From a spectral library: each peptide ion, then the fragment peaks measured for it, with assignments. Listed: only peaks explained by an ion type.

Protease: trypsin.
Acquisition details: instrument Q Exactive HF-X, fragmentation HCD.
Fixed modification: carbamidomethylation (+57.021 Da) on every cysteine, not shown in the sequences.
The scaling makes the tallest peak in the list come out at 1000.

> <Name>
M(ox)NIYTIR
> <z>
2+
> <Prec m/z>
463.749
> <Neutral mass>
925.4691
136.078 <184> (immonium Y)
158.093 <80> (y(1)-NH3)
175.122 <567> (y(1))
198.090 <118> (b(2)-CH4SO)
245.062 <79> (b(2)-NH3)
262.090 <283> (b(2))
271.180 <133> (y(2)-NH3)
288.207 <250> (y(2))
311.175 <96> (b(3)-CH4SO)
375.173 <163> (b(3))
389.256 <420> (y(3))
431.752 <73> (p-CH4SO++)
455.233 <118> (p-NH3++)
552.321 <1000> (y(4))
665.408 <329> (y(5))
779.450 <142> (y(6))
END
Probability: 0.99

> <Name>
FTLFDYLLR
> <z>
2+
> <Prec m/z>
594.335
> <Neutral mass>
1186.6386
120.083 <1000> (immonium F)
175.122 <284> (y(1))
187.146 <205> (internal TL-CO)
215.142 <158> (internal TL)
221.132 <520> (a(2))
231.116 <462> (b(2)-H2O)
249.126 <355> (b(2))
344.201 <266> (b(3)-H2O)
401.296 <137> (y(3))
564.358 <514> (y(4))
679.383 <547> (y(5))
826.459 <880> (y(6))
939.551 <813> (y(7))
1040.588 <264> (y(8))
END
Probability: 0.99

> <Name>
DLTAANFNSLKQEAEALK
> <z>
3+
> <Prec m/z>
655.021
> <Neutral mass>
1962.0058
101.073 <137> (immonium Q)
102.057 <25> (immonium E)
120.083 <563> (immonium F)
129.104 <138> (y(1)-H2O)
130.088 <68> (y(1)-NH3)
147.115 <183> (y(1))
186.090 <35> (internal AN)
201.091 <43> (internal EA)
201.126 <1000> (a(2))
215.142 <31> (internal LT)
226.122 <26> (internal TAA-H2O)
229.122 <317> (b(2))
244.133 <32> (internal TAA)
257.129 <25> (internal AAN)
260.201 <78> (y(2))
262.122 <27> (internal NF)
312.160 <119> (b(3)-H2O)
330.171 <99> (b(3))
331.239 <77> (y(3))
358.177 <26> (internal TAAN)
383.199 <69> (b(4)-H2O)
531.322 <40> (y(5))
615.850 <35> (y(11)++)
649.015 <53> (p-H2O+++)
660.364 <36> (y(6))
689.386 <71> (y(12)++)
746.404 <149> (y(13)++)
770.413 <25> (y(7)-H2O)
773.415 <45> (y(14)-NH3++)
781.923 <335> (y(14)++)
788.425 <76> (y(7))
817.443 <258> (y(15)++)
859.458 <37> (y(16)-NH3++)
867.966 <323> (y(16)++)
916.526 <68> (y(8))
1029.608 <28> (y(9))
1230.691 <50> (y(11))
END
Probability: 0.99